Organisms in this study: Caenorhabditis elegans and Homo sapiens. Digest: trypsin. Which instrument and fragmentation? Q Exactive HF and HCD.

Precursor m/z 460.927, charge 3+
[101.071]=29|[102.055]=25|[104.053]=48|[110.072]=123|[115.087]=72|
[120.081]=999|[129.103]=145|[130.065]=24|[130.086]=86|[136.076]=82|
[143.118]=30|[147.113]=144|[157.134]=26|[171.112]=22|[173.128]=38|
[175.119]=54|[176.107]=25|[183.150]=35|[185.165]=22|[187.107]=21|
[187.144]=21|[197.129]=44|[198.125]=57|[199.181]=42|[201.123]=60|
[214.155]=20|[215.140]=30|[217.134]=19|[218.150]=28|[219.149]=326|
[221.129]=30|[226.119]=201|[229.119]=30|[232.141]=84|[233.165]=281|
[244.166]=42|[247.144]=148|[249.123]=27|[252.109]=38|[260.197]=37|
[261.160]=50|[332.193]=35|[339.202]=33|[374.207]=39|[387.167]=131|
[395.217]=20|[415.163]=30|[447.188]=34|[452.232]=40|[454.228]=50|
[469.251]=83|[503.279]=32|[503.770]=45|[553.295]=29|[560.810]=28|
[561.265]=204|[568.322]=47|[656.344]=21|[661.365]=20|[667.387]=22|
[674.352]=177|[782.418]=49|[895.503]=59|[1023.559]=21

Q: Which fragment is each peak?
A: 120.081 = immonium F, 233.165 = a2, 226.119 = internal PQ, 129.103 = y1-18, 147.113 = y1, 110.072 = immonium H, 130.086 = y1-17, 469.251 = y4, 201.123 = y2-17, 895.503 = y8, 198.125 = internal PQ-28, 261.160 = b2, 454.228 = internal PQLD, 782.418 = y7, 568.322 = y5, 503.770 = y9-17^2+, 374.207 = y10^3+, 252.109 = internal HN, 332.193 = y3, 339.202 = internal LPQ, 503.279 = y9-18^2+, 229.119 = internal LD, 553.295 = internal PQLDV, 101.071 = immonium Q, 560.810 = y10^2+, 218.150 = y2, 667.387 = y6, 1023.559 = y9

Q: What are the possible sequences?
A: FLPQLDVVHNAK
Chance of being right: 0.99